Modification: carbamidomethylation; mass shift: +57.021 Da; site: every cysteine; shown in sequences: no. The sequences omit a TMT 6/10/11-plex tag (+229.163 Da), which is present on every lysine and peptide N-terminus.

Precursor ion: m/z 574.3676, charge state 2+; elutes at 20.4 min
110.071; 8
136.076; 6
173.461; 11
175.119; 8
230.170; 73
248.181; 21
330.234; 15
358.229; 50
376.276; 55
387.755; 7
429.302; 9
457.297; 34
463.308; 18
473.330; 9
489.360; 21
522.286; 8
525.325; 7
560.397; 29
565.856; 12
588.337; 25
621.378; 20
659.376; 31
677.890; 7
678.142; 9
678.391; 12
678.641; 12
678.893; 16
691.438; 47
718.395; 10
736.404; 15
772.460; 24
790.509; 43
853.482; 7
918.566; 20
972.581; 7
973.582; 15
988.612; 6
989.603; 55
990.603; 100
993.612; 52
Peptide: AGLGMLK
P(correct): 60%
Other contenders: none
Precursor neutral mass: 1146.721 Da
Peaks accounted for: 376.276 is y1, 489.360 is y2, 790.509 is y5, 358.229 is b2, 659.376 is b5, 772.460 is b6, 330.234 is a2, 565.856 is prec-NH3(2+), 230.170 is whole tag

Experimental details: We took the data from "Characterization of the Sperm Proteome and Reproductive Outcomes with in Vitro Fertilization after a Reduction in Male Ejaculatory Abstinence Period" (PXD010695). The origin of the sample is Homo sapiens. Experimental condition: material: sperm from semen; clinical group: normal. Proteolysis: trypsin. Acquisition: HCD on Orbitrap Fusion.